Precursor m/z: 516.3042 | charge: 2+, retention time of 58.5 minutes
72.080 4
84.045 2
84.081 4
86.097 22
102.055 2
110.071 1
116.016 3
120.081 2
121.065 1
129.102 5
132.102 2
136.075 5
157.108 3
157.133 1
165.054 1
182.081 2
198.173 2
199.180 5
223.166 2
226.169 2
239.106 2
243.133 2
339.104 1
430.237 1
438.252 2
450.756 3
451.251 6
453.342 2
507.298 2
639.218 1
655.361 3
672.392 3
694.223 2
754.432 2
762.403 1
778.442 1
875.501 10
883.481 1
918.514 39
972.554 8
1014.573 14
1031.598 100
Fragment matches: 132.10 is y1 +L, 778.44 is y6, 875.50 is y7 +P, 438.25 is y7(2+), 672.39 is b5, 450.76 is b7(2+) +VE, 243.13 is y2-18, 655.36 is b5-17, 754.43 is b6-17, 883.48 is b7-17, 226.17 is a2, 507.30 is p-18(2+), 1031.60 is p, 72.08 is Imm-V, 84.05 is Imm-E-18, 86.10 is Imm-L/I, 102.06 is Imm-E, 136.08 is Imm-Y
First choice: RPYVRVEL (confidence 0.98)
Mods: none
Chemical formula: C47H78N14O12
Precursor error: +1.4 ppm
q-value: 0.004
Observed mass: 1030.594 Da
Order taken from the database: Y3-R5, V6-E7

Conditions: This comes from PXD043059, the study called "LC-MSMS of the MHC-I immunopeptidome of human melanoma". The origin of the sample is Homo sapiens. Conditions of this sample: extract: MHC class I immunoprecipitated peptides. Undigested sample; no protease applied. Mass spectrometer used: orbitrap.